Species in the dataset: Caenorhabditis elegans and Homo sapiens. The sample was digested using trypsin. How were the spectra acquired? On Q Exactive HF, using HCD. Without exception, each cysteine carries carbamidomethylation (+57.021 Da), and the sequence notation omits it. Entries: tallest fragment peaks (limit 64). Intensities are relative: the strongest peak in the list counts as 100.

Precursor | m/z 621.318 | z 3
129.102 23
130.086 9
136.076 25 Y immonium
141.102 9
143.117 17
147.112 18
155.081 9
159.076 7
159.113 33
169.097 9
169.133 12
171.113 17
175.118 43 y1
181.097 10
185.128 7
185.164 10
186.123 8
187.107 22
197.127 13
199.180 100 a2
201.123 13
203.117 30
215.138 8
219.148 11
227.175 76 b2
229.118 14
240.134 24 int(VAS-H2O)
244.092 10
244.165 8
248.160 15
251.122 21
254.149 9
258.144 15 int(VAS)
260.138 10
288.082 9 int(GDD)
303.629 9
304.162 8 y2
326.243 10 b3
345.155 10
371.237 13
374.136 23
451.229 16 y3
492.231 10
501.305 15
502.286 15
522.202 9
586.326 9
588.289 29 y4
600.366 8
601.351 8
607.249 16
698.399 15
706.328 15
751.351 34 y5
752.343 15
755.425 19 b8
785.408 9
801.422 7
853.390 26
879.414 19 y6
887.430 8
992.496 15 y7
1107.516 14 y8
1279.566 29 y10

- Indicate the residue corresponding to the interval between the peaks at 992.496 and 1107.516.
  A gap of 115.020 fits aspartate (D), residue mass 115.027.

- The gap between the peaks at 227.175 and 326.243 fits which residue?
  The gap amounts to 99.068; the matching residue is valine (V) at residue mass 99.068.

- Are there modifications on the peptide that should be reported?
  No modifications to list.

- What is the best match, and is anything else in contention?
  1. LLVASVGDDLQYHFER	99%

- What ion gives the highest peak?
  The ion a2 gives the peak at m/z 199.180; it corresponds to the first 2 residues (LL), charge 1+, minus CO.

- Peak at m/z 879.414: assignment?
  m/z 879.414 is due to y6, that is, the last 6 residues (QYHFER), charge 1+.